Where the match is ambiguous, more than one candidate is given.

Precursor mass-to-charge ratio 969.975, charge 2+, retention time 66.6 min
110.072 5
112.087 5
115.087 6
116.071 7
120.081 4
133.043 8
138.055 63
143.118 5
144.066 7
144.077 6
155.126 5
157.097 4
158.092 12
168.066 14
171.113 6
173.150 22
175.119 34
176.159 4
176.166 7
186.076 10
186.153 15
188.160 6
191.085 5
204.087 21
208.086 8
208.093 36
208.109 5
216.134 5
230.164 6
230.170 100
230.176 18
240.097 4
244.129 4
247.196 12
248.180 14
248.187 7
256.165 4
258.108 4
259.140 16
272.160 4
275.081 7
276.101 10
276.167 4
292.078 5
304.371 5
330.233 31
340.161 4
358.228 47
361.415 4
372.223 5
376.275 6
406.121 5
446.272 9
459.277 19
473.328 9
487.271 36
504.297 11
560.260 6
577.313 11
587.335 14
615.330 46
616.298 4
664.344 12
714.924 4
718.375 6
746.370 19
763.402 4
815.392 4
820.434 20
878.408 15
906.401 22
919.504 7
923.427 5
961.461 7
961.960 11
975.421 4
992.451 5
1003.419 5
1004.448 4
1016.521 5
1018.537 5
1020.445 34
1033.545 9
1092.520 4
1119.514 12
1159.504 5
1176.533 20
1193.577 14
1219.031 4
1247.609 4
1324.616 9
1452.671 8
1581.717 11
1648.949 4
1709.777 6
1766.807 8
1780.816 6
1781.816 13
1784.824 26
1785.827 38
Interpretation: (+229.16)-QEQMC(+57.02)NVGVSMGLTR (confidence 99%)
Modified residues: a TMT 6/10/11-plex tag on the N-terminus and carbamidomethylation on C5 | Molecular formula: C75[13C]4H136N23[15N]O26S3 | Calculated mass: 1937.9324 Da | Explained intensity: 59% | Cleavages seen: 13 of 14 | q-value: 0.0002 | Protein: Guanine nucleotide-binding protein-like 3 (GNL3, Q9BVP2) | Stretches of unproven order: G12-L13
Fragment assignments: {"175.12": "y1 +R", "276.17": "y2 +T", "446.27": "y4 +GL", "577.31": "y5 +M", "664.34": "y6 +S", "820.43": "y8 +GV", "919.50": "y9 +V", "1033.55": "y10 +N", "1193.58": "y11 +C(+57.02)", "1324.62": "y12 +M", "1452.67": "y13 +Q", "1581.72": "y14 +E", "358.23": "b1 +(+229.16)-Q", "487.27": "b2 +E", "615.33": "b3 +Q", "746.37": "b4 +M", "906.40": "b5 +C(+57.02)", "1020.45": "b6 +N", "1119.51": "b7 +V", "1176.53": "b8 +G", "158.09": "y1-NH3", "259.14": "y2-NH3", "372.22": "y3-NH3", "1016.52": "y10-NH3", "1003.42": "b6-NH3", "1159.50": "b8-NH3", "330.23": "a1", "459.28": "a2", "587.34": "a3", "718.38": "a4", "878.41": "a5", "992.45": "a6", "961.46": "precursor-NH3^2", "143.12": "int. GL-CO", "157.10": "int. VG", "171.11": "int. GL", "240.10": "int. EQ-H2O", "244.13": "int. GVS", "256.17": "int. VGV", "258.11": "int. EQ", "272.16": "int. GLT", "275.08": "int. C(+57.02)N", "276.10": "int. SMG", "292.08": "int. MC(+57.02)", "406.12": "int. MC(+57.02)N", "112.09": "immonium R-NH3", "133.04": "immonium C(cam)", "230.17": "whole tag", "961.96": "precursor-NH3^2 isotope"}

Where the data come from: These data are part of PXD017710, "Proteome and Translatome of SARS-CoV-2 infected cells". The sample derives from Homo sapiens. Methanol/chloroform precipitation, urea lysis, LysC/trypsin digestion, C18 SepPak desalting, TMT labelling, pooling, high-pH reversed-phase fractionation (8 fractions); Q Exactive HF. Sample details: run type: fraction series; material: cells; fraction: 5. Peptides were generated by digestion with trypsin. Fragmentation: HCD; instrument: Q Exactive HF.